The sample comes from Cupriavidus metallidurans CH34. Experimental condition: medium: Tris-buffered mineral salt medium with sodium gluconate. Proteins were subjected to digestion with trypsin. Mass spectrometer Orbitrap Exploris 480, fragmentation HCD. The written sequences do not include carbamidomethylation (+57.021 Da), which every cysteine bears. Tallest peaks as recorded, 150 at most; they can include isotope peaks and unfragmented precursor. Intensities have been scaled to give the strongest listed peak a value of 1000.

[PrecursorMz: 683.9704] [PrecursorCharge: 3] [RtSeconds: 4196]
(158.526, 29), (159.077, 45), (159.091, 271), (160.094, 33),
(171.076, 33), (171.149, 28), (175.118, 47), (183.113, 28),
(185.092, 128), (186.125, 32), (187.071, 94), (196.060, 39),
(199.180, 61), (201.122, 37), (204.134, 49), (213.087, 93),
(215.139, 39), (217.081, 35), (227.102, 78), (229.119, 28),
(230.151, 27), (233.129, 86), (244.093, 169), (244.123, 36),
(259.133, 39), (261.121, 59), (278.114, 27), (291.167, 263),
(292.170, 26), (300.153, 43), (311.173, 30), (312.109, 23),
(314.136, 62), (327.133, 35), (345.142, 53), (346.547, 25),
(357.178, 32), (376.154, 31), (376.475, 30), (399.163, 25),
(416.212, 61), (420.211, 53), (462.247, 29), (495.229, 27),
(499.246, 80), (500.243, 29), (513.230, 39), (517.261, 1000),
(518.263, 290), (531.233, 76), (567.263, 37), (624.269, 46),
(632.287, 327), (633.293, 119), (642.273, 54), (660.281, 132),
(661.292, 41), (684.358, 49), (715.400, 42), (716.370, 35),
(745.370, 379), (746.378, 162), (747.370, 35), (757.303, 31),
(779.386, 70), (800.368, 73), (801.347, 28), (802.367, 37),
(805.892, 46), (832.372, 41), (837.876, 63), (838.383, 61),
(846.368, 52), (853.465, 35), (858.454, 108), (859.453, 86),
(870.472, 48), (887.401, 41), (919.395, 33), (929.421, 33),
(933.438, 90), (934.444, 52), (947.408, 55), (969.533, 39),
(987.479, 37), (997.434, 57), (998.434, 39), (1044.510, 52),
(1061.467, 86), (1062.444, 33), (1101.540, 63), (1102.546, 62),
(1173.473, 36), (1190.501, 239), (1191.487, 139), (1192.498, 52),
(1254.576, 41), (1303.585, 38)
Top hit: DPYGGEIADSEHGPVM(+15.99)FGR (strong, 90%)
Chemical formula: C88H128N24O31S; Calculated monoisotopic mass: 2048.8898 Da; Precursor mass error: -0.2 ppm; Explained intensity: 9%; Backbone bonds with an ion: 5 of 18; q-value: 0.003; Protein: Acetylornithine deacetylase/succinyl-diaminopimelate desuccinylase related protein (Rmet_3442, Q1LHR2); Order not fixed by the main ion series: D1-P2, G4-A8, D9-H12, G13-G18
Fragment assignments:
- 175.118: y1
- 185.092: a2
- 213.087: b2
- 376.154: b3
- 462.247: y4-CH4SO
- 624.269: y11++
- 779.386: y7
- 800.368: y15-H2O++
- 837.876: y16++
- 838.383: y16++ isotope
- 919.395: y17++
- 1254.576: y12-CH4SO